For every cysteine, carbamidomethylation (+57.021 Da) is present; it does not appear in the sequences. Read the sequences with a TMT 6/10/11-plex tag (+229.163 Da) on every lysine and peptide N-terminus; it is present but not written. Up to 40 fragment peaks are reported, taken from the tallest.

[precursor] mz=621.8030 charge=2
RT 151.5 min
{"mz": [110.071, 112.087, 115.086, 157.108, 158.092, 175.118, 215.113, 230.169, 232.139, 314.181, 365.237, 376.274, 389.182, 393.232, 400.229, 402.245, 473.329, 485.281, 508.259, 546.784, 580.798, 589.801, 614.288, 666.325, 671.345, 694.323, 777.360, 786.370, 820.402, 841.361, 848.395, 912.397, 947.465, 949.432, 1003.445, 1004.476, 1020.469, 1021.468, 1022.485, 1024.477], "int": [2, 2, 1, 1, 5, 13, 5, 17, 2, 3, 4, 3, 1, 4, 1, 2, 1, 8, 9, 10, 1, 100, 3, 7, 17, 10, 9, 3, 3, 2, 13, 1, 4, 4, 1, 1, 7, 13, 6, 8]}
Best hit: YDGEM(+15.99)AVGR, near certain, 99%
Modifications: oxidation on M5
Molecular formula: C49[13C]4H84N13[15N]O18S
Calculated mass: 1241.5913 Da
Error: +0.1 ppm
Bond coverage: 7 of 8
Taxon: Chlamydomonas reinhardtii
Observed mass: 1241.591 Da
Annotated peaks: 175.118 (y1), 232.139 (y2), 402.245 (y4), 393.232 (b1), 508.259 (b2), 694.323 (b4), 841.361 (b5), 912.397 (b6), 157.108 (y1-H2O), 158.092 (y1-NH3), 215.113 (y2-NH3), 314.181 (y3-NH3), 485.281 (y5-CH4SO), 671.345 (y7-CH4SO), 786.370 (y8-CH4SO), 777.360 (b5-CH4SO), 848.395 (b6-CH4SO), 947.465 (b7-CH4SO), 365.237 (a1), 666.325 (a4), 589.801 (parent-CH4SO 2+), 112.087 (immonium R-NH3), 230.169 (tag ion)

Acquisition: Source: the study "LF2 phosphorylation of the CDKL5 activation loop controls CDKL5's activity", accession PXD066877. organism=Chlamydomonas reinhardtii. Digestion of the proteins employed trypsin. The spectra were recorded with HCD fragmentation.